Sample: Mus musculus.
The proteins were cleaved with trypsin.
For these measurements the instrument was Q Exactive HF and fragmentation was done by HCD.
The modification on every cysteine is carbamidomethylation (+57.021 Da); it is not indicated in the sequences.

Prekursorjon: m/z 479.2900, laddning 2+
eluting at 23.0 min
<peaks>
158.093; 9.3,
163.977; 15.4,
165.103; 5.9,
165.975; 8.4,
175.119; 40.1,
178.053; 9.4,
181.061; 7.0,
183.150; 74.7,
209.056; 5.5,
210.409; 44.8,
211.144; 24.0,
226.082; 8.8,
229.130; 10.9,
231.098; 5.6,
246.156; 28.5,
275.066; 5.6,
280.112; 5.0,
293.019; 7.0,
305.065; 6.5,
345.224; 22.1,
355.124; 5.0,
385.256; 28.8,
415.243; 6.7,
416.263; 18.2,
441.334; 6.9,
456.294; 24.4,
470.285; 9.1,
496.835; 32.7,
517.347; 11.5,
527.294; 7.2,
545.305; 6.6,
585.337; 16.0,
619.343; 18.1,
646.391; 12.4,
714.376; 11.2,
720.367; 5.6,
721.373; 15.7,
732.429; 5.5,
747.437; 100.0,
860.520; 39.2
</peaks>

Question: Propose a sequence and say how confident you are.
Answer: PLTETIRK
Match confidence: 98%

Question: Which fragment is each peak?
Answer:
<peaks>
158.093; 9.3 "unknown",
163.977; 15.4 "unknown",
165.103; 5.9 "unknown",
165.975; 8.4 "unknown",
175.119; 40.1 "unknown",
178.053; 9.4 "unknown",
181.061; 7.0 "unknown",
183.150; 74.7 "a(2)",
209.056; 5.5 "unknown",
210.409; 44.8 "unknown",
211.144; 24.0 "b(2)",
226.082; 8.8 "unknown",
229.130; 10.9 "unknown",
231.098; 5.6 "unknown",
246.156; 28.5 "unknown",
275.066; 5.6 "unknown",
280.112; 5.0 "unknown",
293.019; 7.0 "unknown",
305.065; 6.5 "unknown",
345.224; 22.1 "unknown",
355.124; 5.0 "unknown",
385.256; 28.8 "unknown",
415.243; 6.7 "unknown",
416.263; 18.2 "unknown",
441.334; 6.9 "unknown",
456.294; 24.4 "unknown",
470.285; 9.1 "parent-18(2+)",
496.835; 32.7 "unknown",
517.347; 11.5 "y(4)",
527.294; 7.2 "unknown",
545.305; 6.6 "unknown",
585.337; 16.0 "unknown",
619.343; 18.1 "unknown",
646.391; 12.4 "y(5)",
714.376; 11.2 "unknown",
720.367; 5.6 "unknown",
721.373; 15.7 "unknown",
732.429; 5.5 "unknown",
747.437; 100.0 "y(6)",
860.520; 39.2 "y(7)"
</peaks>

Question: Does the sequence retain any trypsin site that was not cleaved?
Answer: 1, C-terminal to R7.

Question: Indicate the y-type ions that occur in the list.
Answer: y4, y5, y6 and y7.

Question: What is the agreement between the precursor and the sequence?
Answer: From the calculated m/z, 479.2900, an error of 0.0 ppm follows.